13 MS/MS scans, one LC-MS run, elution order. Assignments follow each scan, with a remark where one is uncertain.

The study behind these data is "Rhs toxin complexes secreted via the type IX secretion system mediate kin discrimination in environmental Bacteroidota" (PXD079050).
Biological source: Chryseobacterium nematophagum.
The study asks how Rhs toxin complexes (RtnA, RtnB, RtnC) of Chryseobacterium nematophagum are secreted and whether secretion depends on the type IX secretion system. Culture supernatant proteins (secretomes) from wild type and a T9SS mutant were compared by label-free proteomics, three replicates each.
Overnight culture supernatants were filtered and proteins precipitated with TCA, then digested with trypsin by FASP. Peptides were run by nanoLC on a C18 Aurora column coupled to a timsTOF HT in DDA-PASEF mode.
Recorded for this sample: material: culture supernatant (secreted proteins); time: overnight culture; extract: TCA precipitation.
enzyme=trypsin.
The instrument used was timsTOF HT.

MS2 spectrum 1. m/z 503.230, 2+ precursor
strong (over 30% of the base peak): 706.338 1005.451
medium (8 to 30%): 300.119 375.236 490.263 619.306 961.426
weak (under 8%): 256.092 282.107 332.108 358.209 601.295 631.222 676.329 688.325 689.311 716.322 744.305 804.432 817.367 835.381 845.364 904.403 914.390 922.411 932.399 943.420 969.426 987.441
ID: T[Dehydrated]SESEDLSR
Assignment confidence: favoured, 80%
Other contenders: TS[Dehydrated]ESEDLSR - outside chance, 10%
The fragments leave the site open.
Observed mass: 1004.445 Da
Annotation under the best match:
b3-H2O+ 282.107
b3+ 300.119
int(SED) 332.108
y3-NH3+ 358.209
y3+ 375.236
y4+ 490.263
y5-H2O+ 601.295
y5+ 619.306
b6+ 631.222
y6-H2O+ 688.325
y6-NH3+ 689.311
y6+ 706.338
b7+ 744.305
y7-H2O+ 817.367
y7+ 835.381
y8-H2O+ 904.403
y8+ 922.411
p+ 1005.451

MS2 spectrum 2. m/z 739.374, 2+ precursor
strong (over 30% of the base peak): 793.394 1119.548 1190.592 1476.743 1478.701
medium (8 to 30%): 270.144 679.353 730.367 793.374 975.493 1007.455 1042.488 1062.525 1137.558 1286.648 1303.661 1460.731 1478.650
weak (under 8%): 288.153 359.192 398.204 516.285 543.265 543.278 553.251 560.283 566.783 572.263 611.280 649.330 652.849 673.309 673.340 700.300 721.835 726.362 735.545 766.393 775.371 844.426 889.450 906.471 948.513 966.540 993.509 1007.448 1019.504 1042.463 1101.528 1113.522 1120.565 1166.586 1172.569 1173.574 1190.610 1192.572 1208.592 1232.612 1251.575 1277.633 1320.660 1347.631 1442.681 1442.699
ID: SSLAGS[Dehydrated]SINYNINR
Assignment confidence: uncertain, 55%
Other contenders: SSLAGSS[Dehydrated]INYNINR - outside chance, 30%
The fragments leave the site open.
Observed mass: 1476.733 Da
Annotation under the best match:
b3-H2O+ 270.144
b3+ 288.153
b4+ 359.192
b5-H2O+ 398.204
y4+ 516.285
y10++ 560.283
b7+ 572.263
y5+ 679.353
p-H2O++ 730.367
y6+ 793.394
y7-NH3+ 889.450
y7+ 906.471
y8-H2O+ 975.493
y8+ 993.509
y9+ 1062.525
y10-H2O+ 1101.528
y10+ 1119.548
b12-NH3+ 1172.569
y11-NH3+ 1173.574
y11+ 1190.592
y12-NH3+ 1286.648
y12+ 1303.661

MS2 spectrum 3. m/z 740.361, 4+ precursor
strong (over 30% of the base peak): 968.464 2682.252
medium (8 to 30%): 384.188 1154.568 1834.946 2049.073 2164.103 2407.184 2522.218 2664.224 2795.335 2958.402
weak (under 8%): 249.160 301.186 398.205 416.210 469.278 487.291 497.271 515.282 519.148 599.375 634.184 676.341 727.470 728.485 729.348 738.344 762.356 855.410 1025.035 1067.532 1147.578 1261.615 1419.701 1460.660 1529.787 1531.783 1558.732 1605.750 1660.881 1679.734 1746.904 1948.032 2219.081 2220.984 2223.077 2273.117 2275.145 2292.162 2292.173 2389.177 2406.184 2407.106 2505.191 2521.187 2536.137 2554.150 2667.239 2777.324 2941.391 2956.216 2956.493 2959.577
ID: YIC[Carbamidomethyl]DNQDTISSKLKEC[Carbamidomethyl]C[Carbamidomethyl]DKPLLEK with an M+1 precursor
Assignment confidence: uncertain, 45%
Other contenders: YIC[Carbamidomethyl]DN[Deamidated]QDTISSKLKEC[Carbamidomethyl]C[Carbamidomethyl]DKPLLEK - outside chance, 25%; YIC[Carbamidomethyl]DNQ[Deamidated]DTISSKLKEC[Carbamidomethyl]C[Carbamidomethyl]DKPLLEK - outside chance, 15%
Observed mass: 2957.415 Da (M+1 peak)
Annotation under the best match:
a2+ 249.160
y5+ 599.375
y6+ 727.470
y17++ 1025.035
y11+ 1419.701
y13+ 1660.881
y15+ 1834.946
y16+ 1948.032
y17+ 2049.073
y18+ 2164.103
y19-NH3+ 2275.145
y19+ 2292.162
y20-NH3+ 2389.177
y20+ 2406.184
y20+ isotope 2407.184
b22-H2O+ 2664.224
b22+ 2682.252
y23-NH3+ 2777.324

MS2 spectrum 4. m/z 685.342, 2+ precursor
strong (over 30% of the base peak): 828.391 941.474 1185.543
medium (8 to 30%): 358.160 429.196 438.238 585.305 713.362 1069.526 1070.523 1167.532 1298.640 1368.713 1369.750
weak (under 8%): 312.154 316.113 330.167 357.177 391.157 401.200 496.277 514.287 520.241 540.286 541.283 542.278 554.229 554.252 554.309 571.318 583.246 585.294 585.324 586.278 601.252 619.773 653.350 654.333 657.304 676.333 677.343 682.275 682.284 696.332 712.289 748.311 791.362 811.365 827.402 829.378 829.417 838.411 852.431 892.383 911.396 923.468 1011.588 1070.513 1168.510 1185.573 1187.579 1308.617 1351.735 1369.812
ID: ALN[Deamidated]EIN[Deamidated]QFYQK
Assignment confidence: secure, 98%
Observed mass: 1368.669 Da
Annotation:
int(IN[Deamidated]Q) 357.177
int(LN[Deamidated]E) 358.160
a4+ 401.200
b4+ 429.196
y3+ 438.238
a5+ 514.287
b5+ 542.278
int(N[Deamidated]QFY) 554.229
y4+ 585.305
b6+ 657.304
p-H2O++ 676.333
y5-NH3+ 696.332
y5+ 713.362
y6-NH3+ 811.365
y6+ 828.391
y7+ 941.474
y8+ 1070.513
y9-H2O+ 1167.532
y9-NH3+ 1168.510
y9+ 1185.543
y10+ 1298.640

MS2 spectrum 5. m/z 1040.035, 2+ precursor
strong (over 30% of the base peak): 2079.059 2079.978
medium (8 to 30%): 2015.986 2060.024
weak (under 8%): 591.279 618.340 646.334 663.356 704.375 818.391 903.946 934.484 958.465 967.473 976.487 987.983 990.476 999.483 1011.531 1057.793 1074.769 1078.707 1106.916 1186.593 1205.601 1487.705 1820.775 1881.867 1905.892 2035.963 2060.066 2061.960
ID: NQ[Deamidated]LAIYGIHHLGDEEIQK
Assignment confidence: uncertain, 45%
Other contenders: N[Deamidated]QLAIYGIHHLGDEEIQK - outside chance, 20%; something else - outside chance, 35%
The fragments leave the site open.
Observed mass: 2078.055 Da
Annotation under the best match:
y5+ 646.334
b6+ 704.375
y7+ 818.391
b17-NH3++ 958.465
b9+ 1011.531
y10+ 1205.601
p+ 2079.059

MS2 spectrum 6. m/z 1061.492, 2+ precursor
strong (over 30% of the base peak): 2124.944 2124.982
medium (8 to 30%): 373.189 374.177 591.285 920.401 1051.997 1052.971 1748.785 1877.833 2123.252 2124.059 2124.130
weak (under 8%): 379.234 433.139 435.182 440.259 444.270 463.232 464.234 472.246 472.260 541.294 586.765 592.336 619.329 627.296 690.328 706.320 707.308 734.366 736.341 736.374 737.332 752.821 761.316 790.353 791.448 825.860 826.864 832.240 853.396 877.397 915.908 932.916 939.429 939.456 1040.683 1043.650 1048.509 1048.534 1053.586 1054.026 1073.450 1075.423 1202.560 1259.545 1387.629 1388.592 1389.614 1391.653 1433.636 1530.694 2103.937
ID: MIQVFDGEKGYFDQMGQK with an M+1 precursor
Assignment confidence: favoured, 65%
Other contenders: MIQVFDGEKGYFDQ[Deamidated]MGQK - outside chance, 10%; something else - outside chance, 25%
Observed mass: 2120.969 Da (M+1 peak)
Annotation under the best match:
b3+ 373.189
y4+ 463.232
b4+ 472.260
y5+ 591.285
b5+ 619.329
y6+ 706.320
b6+ 734.366
y7+ 853.396
b8+ 920.401
b9+ 1048.509
p-H2O++ 1051.997
y12+ 1387.629
b13+ 1530.694
y15+ 1748.785

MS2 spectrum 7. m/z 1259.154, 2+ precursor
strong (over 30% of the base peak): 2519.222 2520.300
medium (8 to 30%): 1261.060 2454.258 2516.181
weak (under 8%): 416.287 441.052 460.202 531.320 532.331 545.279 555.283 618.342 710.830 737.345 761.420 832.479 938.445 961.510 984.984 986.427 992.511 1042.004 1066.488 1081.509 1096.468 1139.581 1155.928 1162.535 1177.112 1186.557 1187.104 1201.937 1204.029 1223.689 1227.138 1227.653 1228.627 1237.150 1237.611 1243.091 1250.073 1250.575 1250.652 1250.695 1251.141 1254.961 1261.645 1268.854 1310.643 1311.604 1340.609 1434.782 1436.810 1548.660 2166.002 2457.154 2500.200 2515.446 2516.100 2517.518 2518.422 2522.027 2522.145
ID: no reliable match
Observed mass: 2516.293 Da

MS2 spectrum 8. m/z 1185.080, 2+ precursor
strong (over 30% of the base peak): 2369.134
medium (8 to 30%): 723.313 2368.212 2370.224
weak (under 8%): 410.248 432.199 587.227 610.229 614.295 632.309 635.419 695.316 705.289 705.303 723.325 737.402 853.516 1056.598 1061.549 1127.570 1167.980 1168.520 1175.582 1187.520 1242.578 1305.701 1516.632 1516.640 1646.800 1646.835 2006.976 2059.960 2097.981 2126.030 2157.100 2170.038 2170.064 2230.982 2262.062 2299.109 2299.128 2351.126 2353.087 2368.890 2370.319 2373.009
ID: AQYSC[Carbamidomethyl]LPN[Deamidated]ENGGIVDDLIVYK
Assignment confidence: favoured, 75%
Other contenders: AQYSC[Carbamidomethyl]LPNEN[Deamidated]GGIVDDLIVYK - outside chance, 10%; something else - outside chance, 15%
The fragments leave the site open.
Observed mass: 2368.145 Da
Annotation under the best match:
b5+ 610.229
y5+ 635.419
a6+ 695.316
b6-H2O+ 705.303
b6+ 723.313
y12+ 1305.701
y15+ 1646.835
y18+ 2006.976
b19+ 2059.960
y19+ 2170.038
p+ 2369.134

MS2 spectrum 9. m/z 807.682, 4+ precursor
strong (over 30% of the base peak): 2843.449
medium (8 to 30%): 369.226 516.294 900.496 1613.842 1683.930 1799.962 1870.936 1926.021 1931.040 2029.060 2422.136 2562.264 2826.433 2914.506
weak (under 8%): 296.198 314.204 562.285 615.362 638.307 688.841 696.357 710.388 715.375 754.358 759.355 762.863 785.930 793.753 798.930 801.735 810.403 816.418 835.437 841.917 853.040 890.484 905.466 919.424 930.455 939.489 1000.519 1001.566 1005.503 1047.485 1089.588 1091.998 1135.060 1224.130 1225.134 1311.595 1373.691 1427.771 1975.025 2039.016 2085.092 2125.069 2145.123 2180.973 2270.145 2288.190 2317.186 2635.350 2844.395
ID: LVTAPLAN[Deamidated]GTFNTQDLTLFKDYKLPSSSGK
Assignment confidence: uncertain, 60%
Other contenders: LVTAPLANGTFNTQDLTLFKDYKLPSSSGK with an M+1 precursor - outside chance, 20%; something else - outside chance, 20%
Observed mass: 3226.699 Da
Annotation under the best match:
b3-H2O+ 296.198
b3+ 314.204
y6+ 562.285
y14++ 785.930
y22+++ 816.418
y22++ 1224.130
y25++ 1373.691
y15+ 1683.930
y19-NH3+ 2125.069
y23+ 2562.264
y26-NH3+ 2826.433
y26+ 2843.449
y27+ 2914.506

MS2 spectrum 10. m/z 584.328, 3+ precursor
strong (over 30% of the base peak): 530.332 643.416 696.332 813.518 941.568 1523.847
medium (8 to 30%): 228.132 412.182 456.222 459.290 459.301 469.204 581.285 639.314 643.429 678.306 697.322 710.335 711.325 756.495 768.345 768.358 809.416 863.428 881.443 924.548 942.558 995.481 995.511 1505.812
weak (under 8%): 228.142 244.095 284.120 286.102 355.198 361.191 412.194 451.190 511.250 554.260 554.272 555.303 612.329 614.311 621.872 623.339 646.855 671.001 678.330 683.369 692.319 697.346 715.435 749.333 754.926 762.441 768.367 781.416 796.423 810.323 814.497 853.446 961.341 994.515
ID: VQPADQGLQ[Deamidated]GLIAAGLAK
Assignment confidence: secure, 98%
Observed mass: 1749.962 Da
Annotation:
b2+ 228.132
int(DQ) 244.095
int(QPAD) 412.182
y5+ 459.290
int(PADQG) 469.204
b5+ 511.250
y6+ 530.332
b6+ 639.314
y7+ 643.416
b7-H2O+ 678.330
b7+ 696.332
y8+ 756.495
a8+ 781.416
b8+ 809.416
y9+ 813.518
y10+ 942.558
b10+ 995.481
y16-H2O+ 1505.812
y16+ 1523.847

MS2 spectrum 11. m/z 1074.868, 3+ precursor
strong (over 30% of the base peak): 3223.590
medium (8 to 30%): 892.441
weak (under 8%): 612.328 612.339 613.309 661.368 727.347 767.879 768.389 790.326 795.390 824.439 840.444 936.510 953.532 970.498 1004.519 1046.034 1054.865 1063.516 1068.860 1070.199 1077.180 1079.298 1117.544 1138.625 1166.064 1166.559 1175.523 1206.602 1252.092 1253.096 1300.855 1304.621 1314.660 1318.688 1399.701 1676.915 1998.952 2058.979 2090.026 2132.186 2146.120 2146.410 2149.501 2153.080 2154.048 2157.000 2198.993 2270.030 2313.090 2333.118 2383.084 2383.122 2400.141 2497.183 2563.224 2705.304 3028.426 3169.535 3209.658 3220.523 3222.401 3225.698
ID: IEQQIN[Deamidated]ILNADFAGTNSDASNIPSEFDAVK
Assignment confidence: outside chance, 30%
Other contenders: IEQ[Deamidated]QINILNADFAGTNSDASNIPSEFDAVK - outside chance, 15%; IEQQ[Deamidated]INILNADFAGTNSDASNIPSEFDAVK - outside chance, 10%; something else - uncertain, 45%
The fragments leave the site open.
Observed mass: 3221.582 Da
Annotation under the best match:
b5+ 612.339
y7+ 795.390
b7+ 840.444
y8+ 892.441
b8-NH3+ 936.510
b8+ 953.532
p-H2O+++ 1068.860
b10+ 1138.625
y11+ 1206.602
b19-H2O+ 1998.952
y22+ 2270.030
b22-H2O+ 2313.090
y23+ 2383.122
b24-H2O+ 2497.183

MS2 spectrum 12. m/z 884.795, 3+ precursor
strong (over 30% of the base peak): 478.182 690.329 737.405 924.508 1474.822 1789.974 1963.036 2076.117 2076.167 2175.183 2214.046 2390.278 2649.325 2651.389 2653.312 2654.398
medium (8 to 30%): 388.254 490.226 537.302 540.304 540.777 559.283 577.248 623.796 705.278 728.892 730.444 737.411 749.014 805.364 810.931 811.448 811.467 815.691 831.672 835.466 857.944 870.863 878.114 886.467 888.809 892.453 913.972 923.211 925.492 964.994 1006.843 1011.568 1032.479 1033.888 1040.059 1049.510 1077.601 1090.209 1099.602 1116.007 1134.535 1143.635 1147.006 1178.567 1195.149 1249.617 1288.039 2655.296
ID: MMSQVLDGAVFPGIQ[Deamidated]GGPLEHVIAGK
Assignment confidence: probable, 85%
Other contenders: something else - outside chance, 15%
Observed mass: 2651.363 Da
Annotation:
y4+ 388.254
b4+ 478.182
b5+ 577.248
b6+ 690.329
y15-NH3++ 728.892
y15++ 737.405
b7+ 805.364
y16++ 810.931
y19++ 924.508
b10+ 1032.479
y11+ 1077.601
y20+ 1963.036
y21+ 2076.117
y22+ 2175.183
y24+ 2390.278

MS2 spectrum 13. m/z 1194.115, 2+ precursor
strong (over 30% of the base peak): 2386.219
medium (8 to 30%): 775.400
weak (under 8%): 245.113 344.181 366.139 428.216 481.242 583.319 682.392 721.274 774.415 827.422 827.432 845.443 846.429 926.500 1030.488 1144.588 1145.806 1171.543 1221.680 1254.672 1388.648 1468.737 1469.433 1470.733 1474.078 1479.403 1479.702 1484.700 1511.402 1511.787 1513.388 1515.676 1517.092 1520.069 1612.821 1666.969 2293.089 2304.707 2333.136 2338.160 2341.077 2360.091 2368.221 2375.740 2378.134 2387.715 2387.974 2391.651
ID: DTNAGDFPLVLVAEVAPPVYNGK with an M+1 precursor
Assignment confidence: uncertain, 50%
Other contenders: N[Deamidated]TNAGDFPLVLVAEVAPPVYNGK with an M+1 precursor - outside chance, 25%; something else - outside chance, 25%
Observed mass: 2386.215 Da (M+1 peak)
Annotation under the best match:
y4+ 481.242
b7+ 721.274
y7+ 774.415
y8+ 845.443
b10+ 1030.488
y11+ 1144.588
b16+ 1612.821
p+ 2386.219